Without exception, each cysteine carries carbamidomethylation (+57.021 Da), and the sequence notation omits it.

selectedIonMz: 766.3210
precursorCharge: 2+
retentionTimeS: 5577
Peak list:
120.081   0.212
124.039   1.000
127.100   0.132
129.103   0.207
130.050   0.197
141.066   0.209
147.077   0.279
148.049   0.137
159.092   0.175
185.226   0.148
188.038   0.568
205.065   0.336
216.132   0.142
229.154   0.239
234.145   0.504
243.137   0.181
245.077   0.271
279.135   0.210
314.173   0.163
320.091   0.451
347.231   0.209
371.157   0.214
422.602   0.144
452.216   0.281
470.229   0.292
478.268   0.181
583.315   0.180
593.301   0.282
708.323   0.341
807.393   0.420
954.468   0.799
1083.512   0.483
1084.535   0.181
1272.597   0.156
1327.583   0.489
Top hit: GM(ox)DEEFVDDMISK (0.99)
Mods: oxidation on M2 | Formula: C63H98N14O26S2 | Monoisotopic mass: 1530.6218 Da | Precursor error: +3.7 ppm | From protein: UDP glucuronosyltransferase 5 family, polypeptide C3 isoform X4 (ugt5c3, A0AC58HTM5) | Organism: Danio rerio | Precursor neutral mass: 1530.627 Da | Stretches of unproven order: G1-M2, S12-K13
What each peak is: y8 954.468, y2 234.145, y11 1327.583, y9 1083.512, b3 320.091, y7 807.393, y6 708.323, b2 205.065, y5 593.301, internal-DE 245.077, immonium F 120.081, y3 347.231, b2-CH4SO 141.066, y1-H2O 129.103, y4 478.268, y2-H2O 216.132

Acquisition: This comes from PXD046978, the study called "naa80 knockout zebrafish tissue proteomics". This one is from Danio rerio. Conditions of this sample: material: gut; genotype: wild type. The protease here was trypsin. Instrument and fragmentation method: Orbitrap Exploris 480, HCD.